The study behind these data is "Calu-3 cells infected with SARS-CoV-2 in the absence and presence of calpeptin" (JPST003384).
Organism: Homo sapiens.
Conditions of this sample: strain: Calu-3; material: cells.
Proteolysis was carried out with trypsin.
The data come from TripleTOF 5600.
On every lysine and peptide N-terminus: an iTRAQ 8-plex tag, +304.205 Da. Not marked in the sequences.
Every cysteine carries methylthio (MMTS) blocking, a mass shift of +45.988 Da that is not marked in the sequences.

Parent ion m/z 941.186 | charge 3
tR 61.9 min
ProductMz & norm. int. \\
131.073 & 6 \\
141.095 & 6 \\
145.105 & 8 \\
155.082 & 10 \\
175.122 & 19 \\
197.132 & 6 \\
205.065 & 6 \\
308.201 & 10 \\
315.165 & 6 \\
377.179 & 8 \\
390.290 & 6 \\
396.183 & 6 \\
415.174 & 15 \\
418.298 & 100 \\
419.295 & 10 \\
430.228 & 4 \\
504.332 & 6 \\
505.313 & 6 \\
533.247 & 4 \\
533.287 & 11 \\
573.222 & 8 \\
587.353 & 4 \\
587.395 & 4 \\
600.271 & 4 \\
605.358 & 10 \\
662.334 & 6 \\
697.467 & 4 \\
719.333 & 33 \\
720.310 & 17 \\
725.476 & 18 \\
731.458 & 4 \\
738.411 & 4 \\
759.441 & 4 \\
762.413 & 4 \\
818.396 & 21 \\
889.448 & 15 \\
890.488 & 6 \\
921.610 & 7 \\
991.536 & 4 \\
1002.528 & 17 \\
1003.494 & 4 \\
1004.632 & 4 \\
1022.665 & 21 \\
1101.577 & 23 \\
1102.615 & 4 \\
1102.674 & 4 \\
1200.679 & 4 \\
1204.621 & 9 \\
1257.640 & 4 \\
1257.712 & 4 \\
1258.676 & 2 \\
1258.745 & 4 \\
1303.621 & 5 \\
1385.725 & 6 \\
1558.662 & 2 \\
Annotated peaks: 175.122 y(1) +R | 377.179 y(3) +SD | 719.333 y(7) | 818.396 y(8) +V | 889.448 y(9) +A | 1002.528 y(10) +I | 1101.577 y(11) +V | 1200.679 y(12) +V | 1385.725 y(15) +GAG | 418.298 b(1) +L | 725.476 b(4) +PPL | 921.610 b(6) +PV | 1022.665 b(7) +T | 1004.632 b(7)-H2O | 155.082 internal PG
Likeliest peptide: LPPLPVTPGMEGAGVVIAVGEGVSDR
Certainty: very high
Other contenders: none found
Elemental formula: C118[13C]7H209N32[15N]O38S
Calculated monoisotopic mass: 2820.5362 Da
Matched intensity: 55%
Protein match: Synaptic vesicle membrane protein VAT-1 homolog (VAT1, Q99536)
Position in protein: 103-128
Organism: Homo sapiens
Observed mass: 2820.536 Da
Stretches of unproven order: P2-L4, P5-V6, P8-E11, G12-G14, G20-V23, S24-D25